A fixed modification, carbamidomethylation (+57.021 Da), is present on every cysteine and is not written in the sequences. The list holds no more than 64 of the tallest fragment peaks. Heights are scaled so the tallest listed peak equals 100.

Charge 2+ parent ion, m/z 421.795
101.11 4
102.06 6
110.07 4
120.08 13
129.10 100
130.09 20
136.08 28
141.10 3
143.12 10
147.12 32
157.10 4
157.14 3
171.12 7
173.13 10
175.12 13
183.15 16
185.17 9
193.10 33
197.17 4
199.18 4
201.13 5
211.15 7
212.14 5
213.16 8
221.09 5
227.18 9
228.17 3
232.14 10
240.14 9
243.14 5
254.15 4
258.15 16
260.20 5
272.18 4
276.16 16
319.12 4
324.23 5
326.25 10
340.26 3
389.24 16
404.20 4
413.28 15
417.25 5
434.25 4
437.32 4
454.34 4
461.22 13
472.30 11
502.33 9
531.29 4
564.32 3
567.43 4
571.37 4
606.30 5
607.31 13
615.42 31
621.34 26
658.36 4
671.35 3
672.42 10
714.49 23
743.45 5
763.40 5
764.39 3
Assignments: {"y1-H2O": 129.10, "y1": 147.12, "y5": 615.42, "y6": 714.49, "y1-NH3": 130.09, "y2": 276.16, "y3": 389.24, "y2-H2O": 258.15, "precursor-NH3++": 413.28, "internal VLL": 326.25, "y4": 502.33, "b2-NH3": 211.15, "Imm-E": 102.06, "b3-NH3": 324.23, "a1": 101.11, "b4": 454.34, "b4-NH3": 437.32, "b5": 567.43, "b2": 228.17, "internal LLI": 340.26}
Call: KVLLIEK (99%)
Calculated monoisotopic mass: 841.5637 Da | Precursor neutral mass: 841.575 Da | Residues whose order the peaks leave open: none

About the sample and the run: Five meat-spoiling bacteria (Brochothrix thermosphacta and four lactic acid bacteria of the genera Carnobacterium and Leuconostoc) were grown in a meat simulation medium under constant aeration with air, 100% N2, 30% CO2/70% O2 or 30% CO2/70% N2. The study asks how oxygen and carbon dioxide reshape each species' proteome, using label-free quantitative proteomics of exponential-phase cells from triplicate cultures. The digest was prepared with trypsin. These are HCD spectra acquired on Q Exactive HF-X.